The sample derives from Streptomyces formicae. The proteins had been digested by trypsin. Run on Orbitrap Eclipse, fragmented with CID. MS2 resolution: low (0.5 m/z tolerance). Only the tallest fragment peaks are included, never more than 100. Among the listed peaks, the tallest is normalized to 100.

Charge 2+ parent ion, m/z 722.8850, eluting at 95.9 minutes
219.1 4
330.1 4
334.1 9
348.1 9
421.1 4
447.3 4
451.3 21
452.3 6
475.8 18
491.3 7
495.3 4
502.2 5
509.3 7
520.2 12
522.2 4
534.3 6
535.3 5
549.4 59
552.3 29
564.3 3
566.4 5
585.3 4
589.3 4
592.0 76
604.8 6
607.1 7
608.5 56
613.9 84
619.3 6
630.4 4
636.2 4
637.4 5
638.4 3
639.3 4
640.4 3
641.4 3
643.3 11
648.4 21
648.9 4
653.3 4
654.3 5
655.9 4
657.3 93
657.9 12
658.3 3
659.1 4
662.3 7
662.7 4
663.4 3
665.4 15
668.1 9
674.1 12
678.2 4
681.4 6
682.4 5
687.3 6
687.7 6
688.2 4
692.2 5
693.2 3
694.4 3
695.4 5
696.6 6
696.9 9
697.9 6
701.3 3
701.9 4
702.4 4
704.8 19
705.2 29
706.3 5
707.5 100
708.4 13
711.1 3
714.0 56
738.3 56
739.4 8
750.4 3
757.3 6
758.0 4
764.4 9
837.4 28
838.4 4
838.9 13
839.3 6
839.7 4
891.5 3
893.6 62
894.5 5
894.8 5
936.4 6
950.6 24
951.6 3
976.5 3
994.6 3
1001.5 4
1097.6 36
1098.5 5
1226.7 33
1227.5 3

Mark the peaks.
219.1 y2 +SL | 348.1 y3 +E | 495.3 y4 +F | 552.3 y5 +G | 681.4 y6 +E | 738.3 y7 +G | 837.4 y8 +V | 936.4 y9 +V | 509.3 b2 +[+304.2071]-GF | 608.5 b3 +V | 707.5 b4 +V | 764.4 b5 +G | 893.6 b6 +E | 950.6 b7 +G | 1097.6 b8 +F | 1226.7 b9 +E | 534.3 y5-H2O | 491.3 b2-H2O | 714.0 precursor-H2O++ | 708.4 b4 13C | 739.4 y7 13C | 838.4 y8 13C | 894.5 b6 13C | 951.6 b7 13C | 1098.5 b8 13C | 1227.5 b9 13C

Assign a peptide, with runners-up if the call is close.
[+304.2071]-GFVVGEGFESL - 0.99

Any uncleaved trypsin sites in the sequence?
None were missed.

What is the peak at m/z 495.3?
m/z 495.3, ion y4, the last 4 residues (FESL), charge 1+.

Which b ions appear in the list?
b2, b3, b4, b5, b6, b7, b8 and b9.